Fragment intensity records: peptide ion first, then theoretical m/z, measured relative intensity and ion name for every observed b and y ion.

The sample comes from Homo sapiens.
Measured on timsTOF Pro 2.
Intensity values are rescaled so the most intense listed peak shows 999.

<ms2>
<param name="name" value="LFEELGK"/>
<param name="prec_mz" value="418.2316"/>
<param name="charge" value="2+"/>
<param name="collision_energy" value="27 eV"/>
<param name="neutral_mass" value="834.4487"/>
<m_z>317.218 575.304 204.134 722.372 390.202 446.261 519.245</m_z>
<abundance>999 861 531 425 404 361 266</abundance>
<label>"y3" "y5" "y2" "y6" "b3" "y4" "b4"</label>
</ms2>

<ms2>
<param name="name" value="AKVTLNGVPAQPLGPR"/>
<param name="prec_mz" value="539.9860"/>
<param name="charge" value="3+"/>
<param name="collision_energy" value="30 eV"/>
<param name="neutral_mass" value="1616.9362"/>
<m_z>738.426 684.404 539.330 835.478 667.389 783.472 934.547</m_z>
<abundance>999 949 674 500 250 250 250</abundance>
<label>"y7" "b7" "y5" "y8" "y6" "b8" "y9"</label>
</ms2>

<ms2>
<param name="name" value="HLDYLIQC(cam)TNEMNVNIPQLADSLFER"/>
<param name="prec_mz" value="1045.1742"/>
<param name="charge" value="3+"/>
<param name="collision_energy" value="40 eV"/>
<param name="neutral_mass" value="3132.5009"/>
<m_z>588.306 1149.056 226.119 451.230 251.150 1175.605 694.319 1387.631 442.237 759.839 923.417 644.848 564.314 979.959 529.241 837.410 304.162 883.467 755.409 1043.498 766.373 1288.690 1518.672 642.325 651.346 816.861 1258.589 1078.553 866.395 1144.546 950.494 1184.575 1402.733 1632.714</m_z>
<abundance>999 500 460 440 394 388 368 348 342 335 302 296 289 289 263 237 191 191 164 164 151 145 145 138 138 138 92 79 72 72 66 66 66 66</abundance>
<label>"y10^2+" "b19^2+" "y3^2+" "y3" "b2" "y10" "b11^2+" "b11" "b7^2+" "b12^2+" "b15^2+" "y11^2+" "y4" "b16^2+" "b4" "y7" "y2" "b7" "b6" "b8" "y6" "y11" "b12" "b5" "y5" "b13^2+" "b10" "y9" "b14^2+" "b9" "y8" "b20^2+" "y12" "b13"</label>
</ms2>

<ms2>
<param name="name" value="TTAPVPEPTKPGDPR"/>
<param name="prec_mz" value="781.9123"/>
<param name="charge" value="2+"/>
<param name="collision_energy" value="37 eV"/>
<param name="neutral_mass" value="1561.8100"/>
<m_z>272.172 1291.653 867.468 541.273 470.261 696.356 274.140 371.193 1093.564 1022.552 1289.685</m_z>
<abundance>999 782 496 434 385 372 205 192 155 74 68</abundance>
<label>"y2" "b13" "y8" "y5" "b5" "b7" "b3" "b4" "y10" "b10" "y12"</label>
</ms2>

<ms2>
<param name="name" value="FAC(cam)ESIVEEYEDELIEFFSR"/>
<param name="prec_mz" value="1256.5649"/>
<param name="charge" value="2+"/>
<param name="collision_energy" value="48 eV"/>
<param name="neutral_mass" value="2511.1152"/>
<m_z>685.330 409.219 936.413 1040.541 1284.611 1447.674 262.151 556.288 798.414 1576.717</m_z>
<abundance>999 633 621 522 500 411 255 255 133 111</abundance>
<label>"y5" "y3" "b8" "y8" "y10" "y11" "y2" "y4" "y6" "y12"</label>
</ms2>

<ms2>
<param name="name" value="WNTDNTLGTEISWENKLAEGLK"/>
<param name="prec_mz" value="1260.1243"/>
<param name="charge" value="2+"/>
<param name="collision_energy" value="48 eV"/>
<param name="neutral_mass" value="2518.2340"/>
<m_z>630.382 1516.801 446.261 872.520 1387.758</m_z>
<abundance>999 634 585 560 317</abundance>
<label>"y6" "y13" "y4" "y8" "y12"</label>
</ms2>

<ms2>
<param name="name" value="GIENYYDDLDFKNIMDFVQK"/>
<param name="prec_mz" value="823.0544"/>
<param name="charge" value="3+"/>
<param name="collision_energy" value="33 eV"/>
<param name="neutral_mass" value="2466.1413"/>
<m_z>806.906 275.171 994.503 945.951 577.262 864.419 1027.482 767.376 635.337 855.352 1084.504 300.155 1083.463 1096.996 636.335 970.379 1149.025</m_z>
<abundance>999 874 819 694 597 597 527 430 375 333 319 180 153 153 139 139 139</abundance>
<label>"y13^2+" "y2" "y8" "y15^2+" "b5" "y14^2+" "y16^2+" "y6" "y10^2+" "b7" "y17^2+" "b3" "b9" "b18^2+" "y5" "b8" "y18^2+"</label>
</ms2>

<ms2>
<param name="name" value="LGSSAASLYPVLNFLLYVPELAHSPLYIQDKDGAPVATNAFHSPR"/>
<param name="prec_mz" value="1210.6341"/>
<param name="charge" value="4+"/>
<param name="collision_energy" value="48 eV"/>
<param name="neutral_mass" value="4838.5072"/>
<m_z>487.251 1458.781 574.283 784.402 687.367 416.214 1466.241 850.430 1046.552 345.177 1296.651 947.483 496.263 1149.087 1267.654 1228.665 1439.703</m_z>
<abundance>999 986 802 644 618 592 421 355 329 289 289 184 145 145 145 131 131</abundance>
<label>"b6" "b27^2+" "b7" "y15^2+" "b8" "b5" "y27^2+" "b9" "b11" "b4" "y24^2+" "b10" "y4" "y21^2+" "y12" "b23^2+" "y14"</label>
</ms2>